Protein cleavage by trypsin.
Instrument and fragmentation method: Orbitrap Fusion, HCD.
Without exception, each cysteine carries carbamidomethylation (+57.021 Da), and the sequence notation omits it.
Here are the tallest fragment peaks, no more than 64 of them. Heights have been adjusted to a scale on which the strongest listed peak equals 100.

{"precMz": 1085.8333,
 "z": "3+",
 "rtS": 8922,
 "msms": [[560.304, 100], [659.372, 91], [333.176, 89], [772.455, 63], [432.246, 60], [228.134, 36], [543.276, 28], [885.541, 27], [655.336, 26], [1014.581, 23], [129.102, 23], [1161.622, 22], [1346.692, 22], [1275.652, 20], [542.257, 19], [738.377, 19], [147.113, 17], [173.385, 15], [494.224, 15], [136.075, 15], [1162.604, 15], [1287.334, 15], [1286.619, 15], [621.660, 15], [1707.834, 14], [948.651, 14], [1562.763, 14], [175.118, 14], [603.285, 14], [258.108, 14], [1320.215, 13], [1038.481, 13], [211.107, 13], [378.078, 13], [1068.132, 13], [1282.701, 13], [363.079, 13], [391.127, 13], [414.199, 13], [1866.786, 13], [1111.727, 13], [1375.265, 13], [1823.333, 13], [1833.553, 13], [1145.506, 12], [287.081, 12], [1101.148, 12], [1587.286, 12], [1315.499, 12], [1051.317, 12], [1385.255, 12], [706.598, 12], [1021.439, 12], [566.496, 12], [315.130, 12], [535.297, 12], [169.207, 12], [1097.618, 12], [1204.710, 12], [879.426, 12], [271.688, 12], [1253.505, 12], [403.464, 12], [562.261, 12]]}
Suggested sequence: VQENALTGTTTEM(+15.99)DDASEANM(+15.99)ELLVQVGEK
Estimated probability: 99%
Modifications: oxidation on M13 and oxidation on M21
Formula: C132H219N35O56S2
Mass error: -0.8 ppm
Matched intensity: 61%
Cleavages seen: 16 of 29
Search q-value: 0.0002
Measured neutral mass: 3254.478 Da
Fragment annotation: 129.102 -> y1-H2O+, 147.113 -> y1+, 211.107 -> b2-NH3+, 228.134 -> b2+, 258.108 -> int(QE), 315.130 -> int(ENA), 333.176 -> y3+, 391.127 -> int(NM(+15.99)E), 414.199 -> int(QVGE), 432.246 -> y4+, 542.257 -> b5+, 543.276 -> y5-NH3+, 560.304 -> y5+, 655.336 -> b6+, 659.372 -> y6+, 738.377 -> y13++, 772.455 -> y7+, 885.541 -> y8+, 1014.581 -> y9+, 1097.618 -> y10-CH4SO+, 1161.622 -> y10+, 1275.652 -> y11+, 1282.701 -> y12-CH4SO+, 1346.692 -> y12+, 1562.763 -> y14+